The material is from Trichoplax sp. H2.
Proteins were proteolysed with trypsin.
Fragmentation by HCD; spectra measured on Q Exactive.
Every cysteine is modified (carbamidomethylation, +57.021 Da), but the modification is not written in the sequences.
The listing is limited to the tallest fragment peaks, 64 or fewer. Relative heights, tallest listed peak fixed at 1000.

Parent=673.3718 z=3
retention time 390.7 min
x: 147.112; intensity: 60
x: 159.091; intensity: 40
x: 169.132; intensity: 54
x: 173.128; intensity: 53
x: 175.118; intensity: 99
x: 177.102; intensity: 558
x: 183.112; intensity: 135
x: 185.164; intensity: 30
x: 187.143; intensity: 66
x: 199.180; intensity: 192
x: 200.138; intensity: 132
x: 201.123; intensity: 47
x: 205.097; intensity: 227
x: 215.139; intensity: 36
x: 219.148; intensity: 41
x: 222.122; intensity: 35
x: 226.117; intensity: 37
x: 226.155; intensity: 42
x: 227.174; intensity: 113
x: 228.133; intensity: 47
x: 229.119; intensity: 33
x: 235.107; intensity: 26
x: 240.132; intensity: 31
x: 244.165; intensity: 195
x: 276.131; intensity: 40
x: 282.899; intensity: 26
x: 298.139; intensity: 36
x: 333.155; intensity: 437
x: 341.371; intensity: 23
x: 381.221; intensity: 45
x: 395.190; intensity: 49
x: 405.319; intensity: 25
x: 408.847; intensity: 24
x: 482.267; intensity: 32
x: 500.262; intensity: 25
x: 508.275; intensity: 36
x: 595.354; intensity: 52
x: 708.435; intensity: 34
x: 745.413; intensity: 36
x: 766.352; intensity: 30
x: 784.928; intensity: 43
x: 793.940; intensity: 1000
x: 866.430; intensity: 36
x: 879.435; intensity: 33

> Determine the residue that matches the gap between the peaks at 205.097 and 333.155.
The separation is 128.058, consistent with glutamine (Q) at residue mass 128.059.

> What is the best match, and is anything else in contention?
1. GFQVPPAELEELLLTHPK, probability 0.99

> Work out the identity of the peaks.
y_1 at 147.112, y_2 at 244.165, y_3 at 381.221, y_4 at 482.267, y_5 at 595.354, y_6 at 708.435, y_13++ at 745.413, y_14++ at 793.940, b_2 at 205.097, b_3 at 333.155, y_2-H2O at 226.155, y_14-H2O++ at 784.928, a_2 at 177.102, int(LT-CO) at 187.143, int(LL-CO) at 199.180, int(QV-CO) at 200.138, int(LT) at 215.139, int(LL) at 227.174, int(QV) at 228.133, int(FQ) at 276.131, int(PAE) at 298.139, int(PPAE) at 395.190, int(PPAEL) at 508.275

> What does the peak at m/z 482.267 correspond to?
m/z 482.267 is due to y_4, that is, the last 4 residues (THPK), charge 1+.